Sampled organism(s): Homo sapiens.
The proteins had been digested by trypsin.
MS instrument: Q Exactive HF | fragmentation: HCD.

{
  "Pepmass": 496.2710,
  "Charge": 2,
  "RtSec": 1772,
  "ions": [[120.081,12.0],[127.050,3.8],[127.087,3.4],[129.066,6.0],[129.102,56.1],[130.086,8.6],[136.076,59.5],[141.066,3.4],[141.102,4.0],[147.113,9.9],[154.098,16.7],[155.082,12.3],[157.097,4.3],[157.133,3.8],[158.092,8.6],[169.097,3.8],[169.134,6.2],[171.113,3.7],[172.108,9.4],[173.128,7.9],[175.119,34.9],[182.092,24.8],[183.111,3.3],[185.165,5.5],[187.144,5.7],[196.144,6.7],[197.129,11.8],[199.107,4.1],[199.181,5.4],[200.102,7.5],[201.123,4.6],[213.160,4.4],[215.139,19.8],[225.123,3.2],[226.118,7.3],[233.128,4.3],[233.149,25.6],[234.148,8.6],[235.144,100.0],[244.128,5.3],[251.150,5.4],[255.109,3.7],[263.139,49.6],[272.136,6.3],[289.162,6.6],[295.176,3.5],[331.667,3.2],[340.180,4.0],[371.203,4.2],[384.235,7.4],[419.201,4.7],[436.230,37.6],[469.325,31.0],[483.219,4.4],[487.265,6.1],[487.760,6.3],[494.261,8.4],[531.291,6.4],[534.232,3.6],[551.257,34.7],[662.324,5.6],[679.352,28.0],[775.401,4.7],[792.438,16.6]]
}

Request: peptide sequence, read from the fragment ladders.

Charge 2+ and m/z 496.2710 put the neutral mass of the precursor at 990.527 Da.

y series, C-terminal end first, starting from the mass of water plus a proton (19.018):
y1 175.119: +156.101 = R
y2 289.162: +114.043 = N
y3 436.230: +147.068 = F
y4 551.257: +115.027 = D
y5 679.352: +128.095 = K
y6 792.438: +113.086 = L/I
MH+ exceeds the last y ion by 199.10, corresponding to a gap that may be A + Q (this step gives no order)

Partial sequence: <gap 199.10>LKDFNR. Each L may be isoleucine.

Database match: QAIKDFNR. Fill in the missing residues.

QA weighs 199.096, for the gap of 199.10.
The peptide's calculated mass is 990.525 Da.

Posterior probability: 0.99
Fragment assignments: 436.230 = y3, 175.119 = y1, 551.257 = y4, 679.352 = y5, 182.092 = b2-H2O, 792.438 = y6, 120.081 = immonium F, 172.108 = a2, 158.092 = y1-NH3, 200.102 = b2, 289.162 = y2, 272.136 = y2-NH3, 487.760 = parent-NH3²⁺, 487.265 = parent-H2O²⁺, 662.324 = y5-NH3, 419.201 = y3-NH3, 340.180 = y5²⁺, 534.232 = y4-NH3, 295.176 = b3-H2O, 331.667 = y5-NH3²⁺